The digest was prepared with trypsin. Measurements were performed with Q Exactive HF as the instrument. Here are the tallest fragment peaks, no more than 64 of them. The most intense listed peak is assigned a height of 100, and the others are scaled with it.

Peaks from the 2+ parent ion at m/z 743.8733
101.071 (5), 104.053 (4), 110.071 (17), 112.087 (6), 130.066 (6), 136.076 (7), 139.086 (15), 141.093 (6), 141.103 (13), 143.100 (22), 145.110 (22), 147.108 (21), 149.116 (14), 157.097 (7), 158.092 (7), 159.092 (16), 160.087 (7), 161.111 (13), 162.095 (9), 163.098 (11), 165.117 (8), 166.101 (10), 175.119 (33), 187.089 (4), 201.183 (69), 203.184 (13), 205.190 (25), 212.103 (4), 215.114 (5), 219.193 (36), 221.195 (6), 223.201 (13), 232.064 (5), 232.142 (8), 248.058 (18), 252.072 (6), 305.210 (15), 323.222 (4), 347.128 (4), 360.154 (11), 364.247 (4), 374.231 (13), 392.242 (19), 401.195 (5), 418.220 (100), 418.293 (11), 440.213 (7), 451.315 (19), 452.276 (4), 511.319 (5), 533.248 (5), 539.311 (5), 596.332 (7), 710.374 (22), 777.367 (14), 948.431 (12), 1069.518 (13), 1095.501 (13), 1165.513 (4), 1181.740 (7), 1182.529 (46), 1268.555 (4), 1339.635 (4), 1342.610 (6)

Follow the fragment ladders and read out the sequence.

With a charge of 2+, the precursor at m/z 743.8733 amounts to 1485.732 Da as a neutral molecule.

y series, read from the C-terminus, beginning at water plus a proton (19.018):
y1 175.119: +156.101 = R
y2 232.142: +57.023 = G
y3 418.220: +186.078 = W
y4 533.248: +115.028 = D
y6 777.367: +244.119 = a gap, perhaps F + P, or L/I + M
y8 948.431: +171.064 = a gap, perhaps G + N
y9 1095.501: +147.070 = F
Mass difference, last y ion to MH+: 391.24 = S with the terminal +304.21

b-ion series, N-terminus onward, starting at 1.007 (a proton):
b1 392.242: +391.235 = S with the terminal +304.21
b2 539.311: +147.069 = F
b3 596.332: +57.021 = G
b4 710.374: +114.042 = N
b 1069.518: +359.144 = an unresolved gap
Subtracting water and the last b ion from MH+: 399.21 = an unresolved gap

Partial sequence: (itraq8)-SFGN[244.119]DWGR.

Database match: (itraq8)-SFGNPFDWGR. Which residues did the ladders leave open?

244.119 Da is PF, whose residues add up to 244.121.
Whole peptide: calculated 1485.731 Da, measured 1485.732.

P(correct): 0.99
Fragment annotation: 175.119 [y1 +R]; 232.142 [y2 +G]; 418.220 [y3 +W]; 533.248 [y4 +D]; 777.367 [y6 +PF]; 948.431 [y8 +GN]; 1095.501 [y9 +F]; 392.242 [b1 +(itraq8)-S]; 539.311 [b2 +F]; 596.332 [b3 +G]; 710.374 [b4 +N]; 1069.518 [b7 +PFD]; 158.092 [y1-17]; 215.114 [y2-17]; 401.195 [y3-17]; 364.247 [a1]; 511.319 [a2]; 360.154 [int PFD]; 112.087 [imm. R-17]; 159.092 [imm. W]; 305.210 [cleaved tag]